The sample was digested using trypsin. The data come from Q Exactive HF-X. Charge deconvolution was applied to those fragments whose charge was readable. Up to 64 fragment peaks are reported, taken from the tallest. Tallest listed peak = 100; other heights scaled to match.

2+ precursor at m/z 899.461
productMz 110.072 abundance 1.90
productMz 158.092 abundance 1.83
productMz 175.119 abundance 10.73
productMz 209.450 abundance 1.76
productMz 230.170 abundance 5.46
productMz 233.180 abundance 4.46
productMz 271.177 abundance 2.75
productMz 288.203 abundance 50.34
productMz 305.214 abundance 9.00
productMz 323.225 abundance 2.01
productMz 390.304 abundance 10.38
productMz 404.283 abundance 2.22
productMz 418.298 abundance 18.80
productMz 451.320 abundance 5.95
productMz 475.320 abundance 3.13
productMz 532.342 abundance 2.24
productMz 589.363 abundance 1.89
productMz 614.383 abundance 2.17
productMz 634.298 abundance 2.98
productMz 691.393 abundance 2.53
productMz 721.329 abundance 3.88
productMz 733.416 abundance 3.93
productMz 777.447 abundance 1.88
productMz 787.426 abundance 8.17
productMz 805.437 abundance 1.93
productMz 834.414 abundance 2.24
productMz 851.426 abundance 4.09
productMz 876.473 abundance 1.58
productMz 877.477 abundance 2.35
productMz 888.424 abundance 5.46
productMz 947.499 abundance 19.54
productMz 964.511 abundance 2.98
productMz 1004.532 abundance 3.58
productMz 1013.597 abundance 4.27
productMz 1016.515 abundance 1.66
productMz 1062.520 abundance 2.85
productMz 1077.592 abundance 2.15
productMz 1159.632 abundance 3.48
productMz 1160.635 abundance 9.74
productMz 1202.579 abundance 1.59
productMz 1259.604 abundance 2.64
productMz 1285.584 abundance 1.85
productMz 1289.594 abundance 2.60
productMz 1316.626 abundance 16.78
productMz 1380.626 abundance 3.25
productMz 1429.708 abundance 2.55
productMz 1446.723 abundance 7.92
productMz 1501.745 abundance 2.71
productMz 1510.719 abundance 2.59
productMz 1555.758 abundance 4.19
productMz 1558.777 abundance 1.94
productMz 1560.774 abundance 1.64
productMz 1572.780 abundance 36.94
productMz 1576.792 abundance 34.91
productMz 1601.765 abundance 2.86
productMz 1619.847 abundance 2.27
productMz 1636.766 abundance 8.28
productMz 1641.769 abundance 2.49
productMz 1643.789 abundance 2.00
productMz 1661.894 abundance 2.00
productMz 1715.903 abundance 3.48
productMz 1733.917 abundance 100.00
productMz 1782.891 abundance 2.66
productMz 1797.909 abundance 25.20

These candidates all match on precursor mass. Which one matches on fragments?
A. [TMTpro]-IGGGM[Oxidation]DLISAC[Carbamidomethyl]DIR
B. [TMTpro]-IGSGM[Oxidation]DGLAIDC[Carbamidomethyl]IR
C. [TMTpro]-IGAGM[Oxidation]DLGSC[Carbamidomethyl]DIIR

The answer is A. Totals of matched b and y ions: 16 for A, 6 for B and 6 for C.

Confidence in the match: 0.99
Peak labels: 175.119 (y1) | 288.203 (y2) | 634.298 (y5) | 721.329 (y6) | 834.414 (y7) | 947.499 (y8) | 1062.520 (y9) | 1380.626 (y13) | 418.298 (b1) | 475.320 (b2) | 532.342 (b3) | 589.363 (b4) | 851.426 (b6) | 964.511 (b7) | 1077.592 (b8) | 1510.719 (b12) | 158.092 (y1-NH3) | 271.177 (y2-NH3) | 1202.579 (y11-CH4SO) | 1259.604 (y12-CH4SO) | 1316.626 (y13-CH4SO) | 787.426 (b6-CH4SO) | 1013.597 (b8-CH4SO) | 1446.723 (b12-CH4SO) | 390.304 (a1) | 1797.909 (precursor) | 305.214 (tag ion)